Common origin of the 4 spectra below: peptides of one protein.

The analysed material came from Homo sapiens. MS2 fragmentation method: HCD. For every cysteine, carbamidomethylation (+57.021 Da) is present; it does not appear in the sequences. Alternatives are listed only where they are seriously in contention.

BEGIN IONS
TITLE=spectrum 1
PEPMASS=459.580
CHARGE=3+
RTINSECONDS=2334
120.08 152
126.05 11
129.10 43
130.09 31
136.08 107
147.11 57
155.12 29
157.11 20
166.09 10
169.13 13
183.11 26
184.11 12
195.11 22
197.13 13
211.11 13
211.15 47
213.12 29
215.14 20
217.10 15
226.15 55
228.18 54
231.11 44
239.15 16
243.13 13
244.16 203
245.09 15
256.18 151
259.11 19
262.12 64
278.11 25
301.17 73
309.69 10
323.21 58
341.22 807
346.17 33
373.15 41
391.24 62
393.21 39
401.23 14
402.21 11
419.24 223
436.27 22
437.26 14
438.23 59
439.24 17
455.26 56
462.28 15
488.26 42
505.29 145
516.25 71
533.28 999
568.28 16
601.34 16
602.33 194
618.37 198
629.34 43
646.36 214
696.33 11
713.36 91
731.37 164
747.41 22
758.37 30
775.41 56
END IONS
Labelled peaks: 147.11 = y1 +K, 244.16 = y2 +P, 341.22 = y3 +P, 455.26 = y4 +N, 602.33 = y5 +F, 731.37 = y6 +E, 256.18 = b2 +RV, 419.24 = b3 +Y, 533.28 = b4 +N, 646.36 = b5 +I, 775.41 = b6 +E, 129.10 = y1-H2O, 130.09 = y1-NH3, 226.15 = y2-H2O, 323.21 = y3-H2O, 438.23 = y4-NH3, 713.36 = y6-H2O, 239.15 = b2-NH3, 120.08 = b2-NH3(2+), 401.23 = b3-H2O, 402.21 = b3-NH3, 516.25 = b4-NH3, 629.34 = b5-NH3, 758.37 = b6-NH3, 228.18 = a2, 391.24 = a3, 505.29 = a4, 618.37 = a5, 747.41 = a6, 195.11 = int(PP), 215.14 = int(IE-CO), 243.13 = int(IE), 262.12 = int(FN), 278.11 = int(YN), 136.08 = imm. Y
Candidates, best first: {"RVYNIEFNPPK": "near certain, 99%"}

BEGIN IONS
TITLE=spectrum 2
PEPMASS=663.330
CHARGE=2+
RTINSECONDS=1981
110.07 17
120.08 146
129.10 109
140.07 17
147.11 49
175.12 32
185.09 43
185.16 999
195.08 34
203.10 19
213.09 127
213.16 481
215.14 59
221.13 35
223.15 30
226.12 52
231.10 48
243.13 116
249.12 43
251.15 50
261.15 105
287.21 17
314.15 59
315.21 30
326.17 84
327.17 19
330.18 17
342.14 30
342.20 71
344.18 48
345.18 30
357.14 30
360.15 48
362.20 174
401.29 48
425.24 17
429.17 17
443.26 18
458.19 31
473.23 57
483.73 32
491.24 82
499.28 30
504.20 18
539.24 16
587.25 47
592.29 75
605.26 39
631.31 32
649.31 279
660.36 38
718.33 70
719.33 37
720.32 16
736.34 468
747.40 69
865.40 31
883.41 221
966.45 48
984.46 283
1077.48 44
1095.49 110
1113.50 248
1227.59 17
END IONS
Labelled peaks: 147.11 = y1 +K, 261.15 = y2 +N, 362.20 = y3 +T, 491.24 = y4 +E, 592.29 = y5 +T, 649.31 = y6 +G, 736.34 = y7 +S, 883.41 = y8 +F, 984.46 = y9 +T, 1113.50 = y10 +E, 213.16 = b2 +VL, 342.20 = b3 +E, 129.10 = y1-H2O, 345.18 = y3-NH3, 473.23 = y4-H2O, 631.31 = y6-H2O, 718.33 = y7-H2O, 865.40 = y8-H2O, 966.45 = y9-H2O, 483.73 = y9-H2O(2+), 1095.49 = y10-H2O, 425.24 = b4-H2O, 185.16 = a2, 203.10 = int(ET-CO), 213.09 = int(ET-H2O), 215.14 = int(LE-CO), 221.13 = int(TF-CO), 231.10 = int(ET), 243.13 = int(LE), 249.12 = int(TF), 326.17 = int(LET-H2O), 344.18 = int(LET), 120.08 = imm. F
Candidates, best first: {"VLETFSGTETNK": "near certain, 99%"}

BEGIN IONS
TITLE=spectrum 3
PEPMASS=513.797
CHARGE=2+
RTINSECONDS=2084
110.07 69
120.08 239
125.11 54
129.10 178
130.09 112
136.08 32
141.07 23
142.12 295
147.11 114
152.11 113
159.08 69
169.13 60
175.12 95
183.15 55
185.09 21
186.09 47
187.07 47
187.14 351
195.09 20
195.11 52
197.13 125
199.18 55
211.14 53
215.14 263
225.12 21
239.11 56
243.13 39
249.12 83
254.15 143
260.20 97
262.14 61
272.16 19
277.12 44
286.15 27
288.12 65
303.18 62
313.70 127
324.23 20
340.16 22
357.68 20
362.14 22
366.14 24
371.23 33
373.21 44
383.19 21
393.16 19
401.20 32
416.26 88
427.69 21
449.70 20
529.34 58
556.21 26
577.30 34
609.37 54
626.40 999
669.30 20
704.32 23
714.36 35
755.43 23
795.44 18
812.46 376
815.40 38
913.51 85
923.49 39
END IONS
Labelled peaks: 175.12 = y1 +R, 303.18 = y2 +Q, 416.26 = y3 +I, 529.34 = y4 +L, 626.40 = y5 +P, 313.70 = y5(2+), 812.46 = y7 +GE, 913.51 = y8 +T, 215.14 = b2 +LT, 272.16 = b3 +G, 401.20 = b4 +E, 286.15 = y2-NH3, 609.37 = y5-NH3, 795.44 = y7-NH3, 197.13 = b2-H2O, 254.15 = b3-H2O, 383.19 = b4-H2O, 187.14 = a2, 373.21 = a4, 141.07 = int(TG-H2O), 159.08 = int(TG), 183.15 = int(PL-CO), 187.07 = int(GE), 211.14 = int(PL), 288.12 = int(TGE), 324.23 = int(PLI)
Candidates, best first: {"LTGEPLIQR": "near certain, 99%"}

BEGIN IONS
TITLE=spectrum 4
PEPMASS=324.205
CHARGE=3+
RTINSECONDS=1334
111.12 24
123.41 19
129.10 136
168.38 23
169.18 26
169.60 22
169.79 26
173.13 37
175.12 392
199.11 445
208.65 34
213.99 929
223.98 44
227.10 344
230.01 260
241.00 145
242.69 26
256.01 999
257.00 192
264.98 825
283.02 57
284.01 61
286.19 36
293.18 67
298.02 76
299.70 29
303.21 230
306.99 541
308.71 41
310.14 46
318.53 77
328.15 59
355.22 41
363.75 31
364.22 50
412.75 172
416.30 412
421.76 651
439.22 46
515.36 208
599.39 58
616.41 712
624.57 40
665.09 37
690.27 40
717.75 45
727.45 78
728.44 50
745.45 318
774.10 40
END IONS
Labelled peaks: 175.12 = y1 +R, 303.21 = y2 +K, 416.30 = y3 +I, 208.65 = y3(2+), 515.36 = y4 +V, 616.41 = y5 +T, 308.71 = y5(2+), 745.45 = y6 +E, 421.76 = y7(2+) +P, 286.19 = y2-NH3, 599.39 = y5-NH3, 299.70 = y5-H2O(2+), 727.45 = y6-H2O, 364.22 = y6-H2O(2+), 412.75 = y7-H2O(2+), 439.22 = b4-NH3, 318.53 = parent-NH3(3+), 310.14 = int(PET-H2O), 328.15 = int(PET)
Candidates, best first: {"KPETVIKR": "near certain, 99%"}

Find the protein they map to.
GTP:AMP phosphotransferase AK3, mitochondrial (AK3, Q9UIJ7).

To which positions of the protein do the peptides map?
RVYNIEFNPPK (136-146), LTGEPLIQR (153-161), KPETVIKR (165-172), VLETFSGTETNK (192-203).

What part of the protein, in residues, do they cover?
The peptides include 40 of the 227 residues of the protein (18%).